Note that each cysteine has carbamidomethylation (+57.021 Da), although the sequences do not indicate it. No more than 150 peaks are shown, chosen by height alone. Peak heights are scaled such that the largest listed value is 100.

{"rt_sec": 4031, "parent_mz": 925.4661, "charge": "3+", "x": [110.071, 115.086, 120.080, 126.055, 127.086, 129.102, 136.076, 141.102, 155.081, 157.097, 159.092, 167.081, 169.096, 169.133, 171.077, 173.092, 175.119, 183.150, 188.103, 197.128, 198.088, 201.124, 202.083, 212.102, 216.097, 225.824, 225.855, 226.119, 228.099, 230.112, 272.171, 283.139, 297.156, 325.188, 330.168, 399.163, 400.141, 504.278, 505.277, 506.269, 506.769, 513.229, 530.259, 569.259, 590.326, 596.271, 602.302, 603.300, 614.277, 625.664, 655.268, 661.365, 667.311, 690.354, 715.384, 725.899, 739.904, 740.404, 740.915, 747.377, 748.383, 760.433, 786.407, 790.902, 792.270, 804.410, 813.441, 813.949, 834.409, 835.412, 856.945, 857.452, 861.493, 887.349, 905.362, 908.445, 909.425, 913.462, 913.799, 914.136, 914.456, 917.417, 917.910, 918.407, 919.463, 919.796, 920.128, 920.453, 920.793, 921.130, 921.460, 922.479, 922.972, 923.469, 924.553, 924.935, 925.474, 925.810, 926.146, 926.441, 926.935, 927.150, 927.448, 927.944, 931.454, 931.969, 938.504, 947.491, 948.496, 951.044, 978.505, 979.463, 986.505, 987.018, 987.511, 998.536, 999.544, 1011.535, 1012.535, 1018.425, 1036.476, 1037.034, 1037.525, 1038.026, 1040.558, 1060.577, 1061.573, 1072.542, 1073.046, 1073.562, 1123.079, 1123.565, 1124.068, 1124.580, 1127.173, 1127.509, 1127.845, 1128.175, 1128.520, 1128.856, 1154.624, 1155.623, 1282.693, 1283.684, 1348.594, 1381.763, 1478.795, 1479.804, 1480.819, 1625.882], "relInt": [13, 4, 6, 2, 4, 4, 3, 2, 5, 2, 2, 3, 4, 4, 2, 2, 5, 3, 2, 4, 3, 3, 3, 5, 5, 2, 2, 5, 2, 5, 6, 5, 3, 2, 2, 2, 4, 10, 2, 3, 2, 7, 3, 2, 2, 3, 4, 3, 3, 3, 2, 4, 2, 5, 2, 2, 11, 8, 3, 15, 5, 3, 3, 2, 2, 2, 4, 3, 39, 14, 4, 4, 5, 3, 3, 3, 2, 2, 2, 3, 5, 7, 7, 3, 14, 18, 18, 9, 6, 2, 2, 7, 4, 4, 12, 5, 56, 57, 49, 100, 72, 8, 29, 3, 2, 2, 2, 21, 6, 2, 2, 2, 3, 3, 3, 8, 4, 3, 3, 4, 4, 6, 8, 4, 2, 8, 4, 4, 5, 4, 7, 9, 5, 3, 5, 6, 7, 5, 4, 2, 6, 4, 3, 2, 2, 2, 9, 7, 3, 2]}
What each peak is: 175.12 (y_1), 590.33 (y_5), 661.37 (y_6), 760.43 (y_7), 861.49 (y_8), 998.54 (y_9), 1154.62 (y_11), 1282.69 (y_12), 1381.76 (y_13), 1478.80 (y_14), 739.90 (y_14 2+), 1625.88 (y_15), 813.44 (y_15 2+), 856.95 (y_16 2+), 922.48 (y_17 2+), 986.51 (y_18 2+), 1037.03 (y_19 2+), 1072.54 (y_20 2+), 1123.08 (y_21 2+), 216.10 (b_2), 530.26 (b_5), 931.45 (b_9), 913.46 (y_17-H2O 2+), 198.09 (b_2-H2O), 399.16 (b_4-H2O), 400.14 (b_4-NH3), 513.23 (b_5-NH3), 614.28 (b_6-NH3), 188.10 (a_2), 919.46 (precursor-H2O 3+), 925.47 (precursor 3+), 325.19 (PVQ internal), 110.07 (imm H), 120.08 (imm F), 740.40 (y_14 2+ M+1), 813.95 (y_15 2+ M+1), 857.45 (y_16 2+ M+1), 919.80 (precursor-H2O 3+ M+1), 920.13 (precursor-H2O 3+ M+2), 925.81 (precursor 3+ M+1), 926.15 (precursor 3+ M+2), 999.54 (y_9 M+1), 1073.05 (y_20 2+ M+1), 1155.62 (y_11 M+1), 1479.80 (y_14 M+1), 1480.82 (y_14 M+2)
Rank 1: QSSNLTATQMSFPVQGVHTVAQTVSR
Estimated probability: 99%
Not ruled out: none close
Theoretical neutral mass: 2773.3817 Da
Error: -1.9 ppm
Share of listed intensity explained: 38%
Protein match: AT-rich interactive domain-containing protein 2 (ARID2, Q68CP9)
Residues: 658-683
Specificity: one end was not made by the enzyme
Residues whose order the peaks leave open: Q1-S2, S3-L5, G16-V17, Q22-S25

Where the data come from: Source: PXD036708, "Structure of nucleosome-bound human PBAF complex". The sample was taken from Homo sapiens. Recorded for this sample: strain: Expi293F; material: purified recombinant PBAF complex bound to acetylated nucleosome; treatment: DSS cross-linking with ADP-BeF3. The sample was digested using trypsin. Tandem mass spectra were obtained on Q Exactive by means of HCD fragmentation.